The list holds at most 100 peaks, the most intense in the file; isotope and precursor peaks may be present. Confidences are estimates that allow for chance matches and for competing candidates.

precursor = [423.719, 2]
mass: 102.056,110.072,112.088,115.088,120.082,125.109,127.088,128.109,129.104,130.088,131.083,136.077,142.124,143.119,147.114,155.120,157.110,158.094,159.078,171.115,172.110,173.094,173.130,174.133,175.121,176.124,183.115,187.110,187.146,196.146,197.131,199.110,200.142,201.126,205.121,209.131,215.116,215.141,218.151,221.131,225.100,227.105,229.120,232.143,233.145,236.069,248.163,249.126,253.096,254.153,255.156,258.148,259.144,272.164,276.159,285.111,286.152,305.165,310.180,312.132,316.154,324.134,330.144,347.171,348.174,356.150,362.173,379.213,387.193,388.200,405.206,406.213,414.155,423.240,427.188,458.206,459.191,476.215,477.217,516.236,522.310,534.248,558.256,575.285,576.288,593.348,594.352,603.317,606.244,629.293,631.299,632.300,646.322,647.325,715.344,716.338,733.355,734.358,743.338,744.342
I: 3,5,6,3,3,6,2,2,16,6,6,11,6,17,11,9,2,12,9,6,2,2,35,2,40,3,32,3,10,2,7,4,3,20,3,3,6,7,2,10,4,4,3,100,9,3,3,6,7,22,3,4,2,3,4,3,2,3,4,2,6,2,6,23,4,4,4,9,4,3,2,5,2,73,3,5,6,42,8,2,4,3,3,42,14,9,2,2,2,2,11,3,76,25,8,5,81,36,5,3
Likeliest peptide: LSAVEDGR
ID confidence: almost certain
Other possibilities: nothing close
Modifications: none
Elemental formula: C34H59N11O14
Calculated monoisotopic mass: 845.4243 Da
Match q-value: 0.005
Measured neutral mass: 845.423 Da
Order taken from the database: none
Ion assignments: 102.056 [imm. E], 112.088 [imm. R-17], 131.083 [internal-SA-28], 143.119 [internal-AV-28], 157.110 [y1-18], 158.094 [y1-17], 159.078 [internal-SA], 171.115 [internal-AV], 173.130 [a2], 174.133 [a2 M+1], 175.121 [y1], 176.124 [y1 M+1], 183.115 [b2-18], 201.126 [b2], 215.116 [y2-17], 229.120 [internal-VE], 232.143 [y2], 233.145 [y2 M+1], 254.153 [b3-18], 255.156 [b3-18 M+1], 258.148 [internal-SAV], 272.164 [b3], 330.144 [y3-17], 347.171 [y3], 348.174 [y3 M+1], 387.193 [internal-SAVE], 458.206 [y4-18], 459.191 [y4-17], 476.215 [y4], 477.217 [y4 M+1], 558.256 [y5-17], 575.285 [y5], 576.288 [y5 M+1], 629.293 [y6-17], 646.322 [y6], 647.325 [y6 M+1], 715.344 [y7-18], 733.355 [y7], 734.358 [y7 M+1]

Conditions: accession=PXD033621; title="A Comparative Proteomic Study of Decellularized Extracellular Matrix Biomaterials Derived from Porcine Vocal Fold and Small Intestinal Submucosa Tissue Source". Sample from Sus scrofa. Sample conditions: material: small intestinal submucosa; treatment: decellularized (commercial). The digesting enzyme was trypsin. For these measurements the instrument was Orbitrap Fusion.